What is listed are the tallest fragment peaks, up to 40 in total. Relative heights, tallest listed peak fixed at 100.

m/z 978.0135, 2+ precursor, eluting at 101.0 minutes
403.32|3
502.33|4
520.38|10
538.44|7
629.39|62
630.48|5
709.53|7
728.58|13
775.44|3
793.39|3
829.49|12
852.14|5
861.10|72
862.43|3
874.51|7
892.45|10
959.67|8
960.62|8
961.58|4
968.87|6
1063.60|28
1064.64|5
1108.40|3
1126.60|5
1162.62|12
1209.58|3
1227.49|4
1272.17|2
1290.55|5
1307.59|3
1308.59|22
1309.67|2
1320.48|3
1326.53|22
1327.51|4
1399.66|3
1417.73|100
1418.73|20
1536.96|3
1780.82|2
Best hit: LRHVELDPTTYQVDLR
Certainty: low
Neutral mass: 1954.012 Da
Marked peaks: y3 (403.32), y4 (502.33), y6 (793.39), b10 (1162.62), b15 (1780.82), y6-H2O (775.44), b11-H2O (1307.59), b11-NH3 (1308.59), b11-NH3 M+1 (1309.67)

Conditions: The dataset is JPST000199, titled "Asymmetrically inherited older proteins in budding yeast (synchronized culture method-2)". Material from Saccharomyces cerevisiae was analysed. Conditions of this sample: run type: fraction series; material: daughter cells; time: one synchronized cell cycle from virgin G1 cells; fraction: 5. Enzyme used for proteolysis: trypsin. Measured on LTQ Orbitrap. The fragment scans are low resolution (about ±0.5 m/z).